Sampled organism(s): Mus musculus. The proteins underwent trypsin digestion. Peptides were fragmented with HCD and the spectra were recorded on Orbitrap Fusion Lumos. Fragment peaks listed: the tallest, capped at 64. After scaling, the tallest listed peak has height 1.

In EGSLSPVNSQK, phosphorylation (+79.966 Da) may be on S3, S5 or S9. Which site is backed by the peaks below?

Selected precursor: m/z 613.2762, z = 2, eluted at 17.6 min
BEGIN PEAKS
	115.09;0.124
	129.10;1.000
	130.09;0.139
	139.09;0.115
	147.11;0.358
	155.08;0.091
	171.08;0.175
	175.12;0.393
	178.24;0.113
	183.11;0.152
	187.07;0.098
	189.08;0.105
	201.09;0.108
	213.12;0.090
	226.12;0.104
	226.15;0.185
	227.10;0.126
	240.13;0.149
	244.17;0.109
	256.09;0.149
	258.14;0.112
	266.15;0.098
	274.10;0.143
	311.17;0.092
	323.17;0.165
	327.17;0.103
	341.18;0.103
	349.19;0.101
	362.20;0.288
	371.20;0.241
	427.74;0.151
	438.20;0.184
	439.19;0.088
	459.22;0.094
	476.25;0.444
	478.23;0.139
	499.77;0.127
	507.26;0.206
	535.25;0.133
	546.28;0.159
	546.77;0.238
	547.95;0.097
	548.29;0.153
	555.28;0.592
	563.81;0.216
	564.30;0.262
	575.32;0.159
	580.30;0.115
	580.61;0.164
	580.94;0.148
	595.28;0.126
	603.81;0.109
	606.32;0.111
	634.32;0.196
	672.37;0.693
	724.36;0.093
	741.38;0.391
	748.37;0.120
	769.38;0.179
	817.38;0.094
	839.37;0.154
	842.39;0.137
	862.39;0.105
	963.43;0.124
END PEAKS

S5, not S3, is consistent with b3 at 274.10 and y7 at 839.37. Putting the modification on S5 matches y3 at 362.20, y4 at 476.25 and y6 at 672.37; putting it on S9 does not. site: S5 | peptide: EGSLS[+79.9663]PVNSQK.

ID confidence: 0.99
Assignments: y1-H2O at 129.10 | y6 at 672.37 | y4 at 476.25 | y7-H3PO4 at 741.38 | y1 at 147.11 | y3 at 362.20 | y7-H3PO4(2+) at 371.20 | y5 at 575.32 | y7 at 839.37 | y8-H3PO4(2+) at 427.74 | b3-H2O at 256.09 | b3 at 274.10 | y1-NH3 at 130.09 | y10-H3PO4(2+) at 499.77 | y2-NH3 at 258.14 | b2 at 187.07 | y4-NH3 at 459.22 | int(PVN) at 311.17